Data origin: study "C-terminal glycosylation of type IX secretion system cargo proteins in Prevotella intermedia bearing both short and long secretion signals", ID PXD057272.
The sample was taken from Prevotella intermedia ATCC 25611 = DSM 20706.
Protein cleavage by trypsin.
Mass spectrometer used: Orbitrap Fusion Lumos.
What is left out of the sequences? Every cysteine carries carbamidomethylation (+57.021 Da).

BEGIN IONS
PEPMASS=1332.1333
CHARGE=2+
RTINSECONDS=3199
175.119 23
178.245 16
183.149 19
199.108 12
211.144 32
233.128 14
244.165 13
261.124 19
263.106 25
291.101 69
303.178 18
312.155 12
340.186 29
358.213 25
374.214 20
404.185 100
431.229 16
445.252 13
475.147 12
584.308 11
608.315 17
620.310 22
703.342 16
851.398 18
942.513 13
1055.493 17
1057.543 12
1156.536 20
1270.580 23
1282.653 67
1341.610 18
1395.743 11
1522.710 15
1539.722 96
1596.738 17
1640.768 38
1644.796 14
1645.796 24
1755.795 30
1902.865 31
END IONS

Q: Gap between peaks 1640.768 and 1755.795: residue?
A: The gap equals 115.027 and corresponds to aspartate (D), which has a residue mass of 115.027.

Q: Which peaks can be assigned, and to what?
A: 175.119 = y1 +R, 303.178 = y2 +Q, 374.214 = y3 +A, 445.252 = y4 +A, 608.315 = y5 +Y, 851.398 = y7 +NE, 1055.493 = y9 +GF, 1156.536 = y10 +T, 1270.580 = y11 +N, 1341.610 = y12 +A, 1539.722 = y14 +PT, 1640.768 = y15 +T, 1755.795 = y16 +D, 1902.865 = y17 +F, 291.101 = b2 +M[Oxidation]E[Methyl], 404.185 = b3 +I, 340.186 = b3-CH4SO, 263.106 = a2, 183.149 = int. IP-CO, 199.108 = int. TP, 211.144 = int. IP, 358.213 = int. PLF, 620.310 = int. PLFFD

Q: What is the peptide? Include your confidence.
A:
* M[Oxidation]E[Methyl]IPLFFDTPTANTGFNEYAAQR, 0.90